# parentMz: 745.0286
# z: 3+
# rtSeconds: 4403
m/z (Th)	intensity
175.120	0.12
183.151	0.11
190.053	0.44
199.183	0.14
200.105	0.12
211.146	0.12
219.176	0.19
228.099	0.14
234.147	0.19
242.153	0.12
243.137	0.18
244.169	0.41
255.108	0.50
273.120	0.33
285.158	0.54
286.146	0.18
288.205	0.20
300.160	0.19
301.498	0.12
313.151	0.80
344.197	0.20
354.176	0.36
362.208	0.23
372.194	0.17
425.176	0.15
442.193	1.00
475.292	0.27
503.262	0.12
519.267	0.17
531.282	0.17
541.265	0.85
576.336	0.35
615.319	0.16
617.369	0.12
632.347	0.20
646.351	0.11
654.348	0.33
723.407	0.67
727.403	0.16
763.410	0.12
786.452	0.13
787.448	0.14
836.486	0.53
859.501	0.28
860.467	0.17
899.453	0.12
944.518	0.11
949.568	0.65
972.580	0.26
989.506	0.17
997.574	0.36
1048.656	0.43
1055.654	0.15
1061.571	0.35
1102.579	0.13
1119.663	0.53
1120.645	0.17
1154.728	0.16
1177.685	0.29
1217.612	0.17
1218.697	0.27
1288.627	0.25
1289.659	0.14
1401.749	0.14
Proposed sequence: (+42.01)-M(+15.99)DDLDALLADLESTTSHISK - 0.90
Modifications: acetylation on the N-terminus and oxidation on M1 | Formula: C93H153N23O38S | Calculated mass: 2232.0468 Da | Error: +7.7 ppm | Intensity explained: 12% | Backbone bonds with an ion: 8 of 19 | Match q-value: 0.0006 | Observed mass: 2232.064 Da | Order not shown by the fragments: D2-L7, S13-I18, S19-K20
Peak labels: 190.053 = b1+, 234.147 = y2+, 654.348 = y6-H2O+, 860.467 = y8+, 989.506 = y9+, 1102.579 = y10+, 1217.612 = y11+, 1288.627 = y12+, 1401.749 = y13+

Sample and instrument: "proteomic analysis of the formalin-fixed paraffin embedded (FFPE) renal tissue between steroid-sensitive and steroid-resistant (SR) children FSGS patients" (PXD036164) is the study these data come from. Species of origin: Homo sapiens. Sample conditions: material: kidney biopsy, formalin-fixed paraffin-embedded; clinical group: focal segmental glomerulosclerosis (children). For digestion, trypsin was used. The instrument in this experiment was Q Exactive HF; ions were fragmented by HCD.